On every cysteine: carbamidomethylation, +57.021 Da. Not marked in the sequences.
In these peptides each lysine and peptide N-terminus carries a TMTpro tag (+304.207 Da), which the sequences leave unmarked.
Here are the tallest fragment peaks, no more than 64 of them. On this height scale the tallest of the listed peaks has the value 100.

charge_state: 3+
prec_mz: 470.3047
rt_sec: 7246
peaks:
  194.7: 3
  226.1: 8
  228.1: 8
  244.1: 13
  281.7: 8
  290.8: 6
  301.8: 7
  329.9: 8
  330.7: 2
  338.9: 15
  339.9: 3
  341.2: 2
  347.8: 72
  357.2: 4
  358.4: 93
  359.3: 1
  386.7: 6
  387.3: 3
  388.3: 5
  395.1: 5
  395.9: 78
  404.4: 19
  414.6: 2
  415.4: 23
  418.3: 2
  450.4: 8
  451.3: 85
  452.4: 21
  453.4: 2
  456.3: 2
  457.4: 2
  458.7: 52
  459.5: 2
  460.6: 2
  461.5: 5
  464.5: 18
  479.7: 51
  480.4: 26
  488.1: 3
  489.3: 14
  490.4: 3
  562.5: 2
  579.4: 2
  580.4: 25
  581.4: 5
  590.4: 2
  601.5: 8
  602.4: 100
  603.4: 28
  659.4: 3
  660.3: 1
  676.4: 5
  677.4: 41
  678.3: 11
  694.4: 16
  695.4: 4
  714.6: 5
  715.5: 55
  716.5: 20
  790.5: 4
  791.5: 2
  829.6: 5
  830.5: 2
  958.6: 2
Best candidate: LALLNEK
Conf.: 0.99
Could also be: none in contention
Modified residues: only the fixed ones
Explained intensity: 71%
Backbone bonds with an ion: 6 of 6
Source protein: Nuclear mitotic apparatus protein 1 (NUMA1, Q14980)
Protein positions: 261-267
Taxon: Homo sapiens
Measured neutral mass: 1407.892 Da
Stretches of unproven order: none
Peak identities: 226.1 y1++, 290.8 y2++, 347.8 y3++, 358.4 b4++, 404.4 y4++, 415.4 b5++, 418.3 b1, 451.3 y1, 452.4 y1 13C, 464.5 prec-H2O+++, 479.7 b6++, 489.3 b2, 490.4 b2 13C, 580.4 y2, 581.4 y2 13C, 602.4 b3, 603.4 b3 13C, 676.4 y3-H2O, 677.4 y3-NH3, 678.3 y3-NH3 13C, 694.4 y3, 695.4 y3 13C, 715.5 b4, 716.5 b4 13C, 790.5 y4-NH3, 791.5 y4-NH3 13C, 829.6 b5, 830.5 b5 13C, 958.6 b6

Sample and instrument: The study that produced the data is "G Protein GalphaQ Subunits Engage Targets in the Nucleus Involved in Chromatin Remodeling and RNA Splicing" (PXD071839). Sample source (organism): Homo sapiens. Conditions of this sample: strain: HEK293A; material: cells; extract: streptavidin pulldown of biotinylated proteins; multiplexed conditions: Galphaq(Q209L)-TurboID, Galphaq(wild type)-TurboID, TurboID-CaaX control. Digestion: trypsin. MS2 spectra: CID, acquired on Orbitrap Fusion. Fragment tolerance: 0.5 m/z.